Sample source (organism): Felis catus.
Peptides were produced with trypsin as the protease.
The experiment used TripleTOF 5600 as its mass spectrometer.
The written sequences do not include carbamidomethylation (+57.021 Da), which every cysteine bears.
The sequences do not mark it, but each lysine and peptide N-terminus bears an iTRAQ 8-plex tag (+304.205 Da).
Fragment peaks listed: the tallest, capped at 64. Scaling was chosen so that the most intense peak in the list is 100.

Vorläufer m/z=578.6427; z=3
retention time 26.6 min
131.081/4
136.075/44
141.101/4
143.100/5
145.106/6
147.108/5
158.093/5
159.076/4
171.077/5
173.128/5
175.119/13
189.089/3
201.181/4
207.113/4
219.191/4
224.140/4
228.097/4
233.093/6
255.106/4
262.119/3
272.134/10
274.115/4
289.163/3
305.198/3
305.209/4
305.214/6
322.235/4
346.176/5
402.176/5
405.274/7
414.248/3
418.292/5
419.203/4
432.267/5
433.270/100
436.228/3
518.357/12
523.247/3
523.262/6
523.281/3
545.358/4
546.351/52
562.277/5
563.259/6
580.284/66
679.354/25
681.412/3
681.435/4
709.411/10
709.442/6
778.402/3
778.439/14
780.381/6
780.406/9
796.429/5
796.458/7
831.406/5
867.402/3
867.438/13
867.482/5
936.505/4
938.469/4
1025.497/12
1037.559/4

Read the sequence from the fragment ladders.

Precursor at m/z 578.6427 and 3+, hence neutral mass 1732.906 Da.

y series read C-terminus first; origin at water plus a proton (19.018):
y1 175.119: +156.101 = R
y2 289.163: +114.044 = N
y3 436.228: +147.065 = F
y4 523.262: +87.034 = S
y5 580.284: +57.022 = G
y6 679.354: +99.070 = V
y7 780.406: +101.052 = T
y8 867.438: +87.032 = S
y9 938.469: +71.031 = A
y10 1025.497: +87.028 = S
What remains between the final y ion and the whole peptide (MH+)? 708.42 = a gap that this step does not resolve

The b series is read from the N-terminus and starts from a proton (1.007):
b1 433.270: +432.263 = Q with the terminal +304.21
b2 546.351: +113.081 = L/I
b3 709.411: +163.060 = Y
b4 796.458: +87.047 = S
b5 867.482: +71.024 = A

The spectrum matches QLYSASTVGSFNR, whose calculated mass is 1732.905 Da. Telling L from I takes more than these masses.

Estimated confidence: 0.99
Peak annotations:
y1 175.119
y2 289.163
y3 436.228
y4 523.262
y5 580.284
y6 679.354
y7 780.406
y8 867.438
y9 938.469
y10 1025.497
b1 433.270
b2 546.351
b3 709.411
b4 796.458
b5 867.482
y1-NH3 158.093
y2-NH3 272.134
y3-NH3 419.203
y5-H2O 562.277
y5-NH3 563.259
b4-H2O 778.439
b6-H2O 936.505
b7-H2O 1037.559
a1 405.274
a2 518.357
a3 681.435
int SA-CO 131.081
int SA 159.076
int ST-H2O 171.077
int ST 189.089
int FN 262.119
immonium Y 136.075
tag ion 305.214